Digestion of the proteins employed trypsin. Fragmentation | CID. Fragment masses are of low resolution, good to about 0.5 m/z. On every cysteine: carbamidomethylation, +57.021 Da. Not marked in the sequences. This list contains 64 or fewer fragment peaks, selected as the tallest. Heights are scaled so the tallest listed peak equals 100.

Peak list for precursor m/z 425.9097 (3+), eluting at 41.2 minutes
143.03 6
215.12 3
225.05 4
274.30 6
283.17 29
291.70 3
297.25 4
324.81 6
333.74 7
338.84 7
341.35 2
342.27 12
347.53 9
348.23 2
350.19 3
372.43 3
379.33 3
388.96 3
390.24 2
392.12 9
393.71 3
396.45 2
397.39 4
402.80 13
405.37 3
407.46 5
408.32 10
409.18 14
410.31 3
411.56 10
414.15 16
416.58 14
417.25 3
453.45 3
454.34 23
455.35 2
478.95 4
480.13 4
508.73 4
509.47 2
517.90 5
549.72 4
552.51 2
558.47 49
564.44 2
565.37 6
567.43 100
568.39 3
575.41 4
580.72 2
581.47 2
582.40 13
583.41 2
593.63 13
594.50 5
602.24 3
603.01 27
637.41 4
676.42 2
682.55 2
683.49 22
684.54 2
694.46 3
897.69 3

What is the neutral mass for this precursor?
1274.707 Da = 3 × (m/z − 1.00728).

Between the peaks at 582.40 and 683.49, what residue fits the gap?
Observed 101.09, residue mass 101.05, matched to threonine (T).

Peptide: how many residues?
Residue count: 12.

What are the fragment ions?
mz,ion
397.39,y3+ +LEK(+8)
454.34,y4+ +G
582.40,y5+ +Q
683.49,y6+ +T
342.27,y6++
897.69,y8+ +TI
517.90,y9++ +H
567.43,y10++ +V
603.01,y11++ +A
297.25,b6++
694.46,b7+ +T
347.53,b7++
411.56,b8++ +Q
558.47,y10-H2O++
455.35,y4+ isotope
583.41,y5+ isotope
684.54,y6+ isotope

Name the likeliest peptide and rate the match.
AAVHTITQGLEK(+8) (prob. 99%)